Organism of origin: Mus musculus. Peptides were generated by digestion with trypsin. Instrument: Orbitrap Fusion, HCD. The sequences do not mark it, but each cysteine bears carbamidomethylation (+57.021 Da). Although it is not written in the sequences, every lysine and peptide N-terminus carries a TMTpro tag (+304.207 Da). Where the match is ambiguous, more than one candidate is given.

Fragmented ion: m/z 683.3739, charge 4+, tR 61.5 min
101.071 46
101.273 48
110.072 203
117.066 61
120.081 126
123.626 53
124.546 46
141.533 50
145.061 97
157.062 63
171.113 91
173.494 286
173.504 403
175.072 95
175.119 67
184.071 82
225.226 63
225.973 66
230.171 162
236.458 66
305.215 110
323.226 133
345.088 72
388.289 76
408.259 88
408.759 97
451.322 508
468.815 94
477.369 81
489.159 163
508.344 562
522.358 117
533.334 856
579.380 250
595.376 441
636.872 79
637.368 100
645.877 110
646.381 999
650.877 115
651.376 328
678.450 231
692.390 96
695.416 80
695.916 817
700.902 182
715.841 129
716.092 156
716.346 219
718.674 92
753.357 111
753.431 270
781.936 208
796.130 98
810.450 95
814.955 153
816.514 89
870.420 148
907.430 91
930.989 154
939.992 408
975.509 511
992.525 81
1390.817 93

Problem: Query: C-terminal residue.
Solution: Lysine, K.

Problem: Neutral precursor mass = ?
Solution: 2729.466 Da, i.e. (m/z − 1.00728) × 4.

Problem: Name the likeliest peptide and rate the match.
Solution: AKQEPEVN[+0.9840]GGSGDAVSSGK, very high, 98%

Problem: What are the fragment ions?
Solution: {"Imm-Q": 101.071, "internal-GS-CO": 117.066, "internal-GS": 145.061, "internal-SS-H2O": 157.062, "internal-AV": 171.113, "internal-SS": 175.072, "whole tag": 305.215, "y1": 451.322, "b3^2+": 468.815, "y2": 508.344, "b4^2+": 533.334, "y3": 595.376, "b6^2+": 646.381, "b7^2+": 695.916, "b8^2+": 753.431, "b9^2+": 781.936, "b10^2+": 810.450, "b13-H2O^2+": 930.989, "b13^2+": 939.992, "b14^2+": 975.509, "b7": 1390.817}

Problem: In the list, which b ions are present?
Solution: b3, b4, b6, b7, b8, b9, b10, b13 and b14.

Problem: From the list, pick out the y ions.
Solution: y1, y2 and y3.

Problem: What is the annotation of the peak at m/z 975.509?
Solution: That peak, m/z 975.509, is b14^2+: the first 14 residues (AKQEPEVNGGSGDA), charge 2+.

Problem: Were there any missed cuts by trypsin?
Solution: 1 in total, after K2.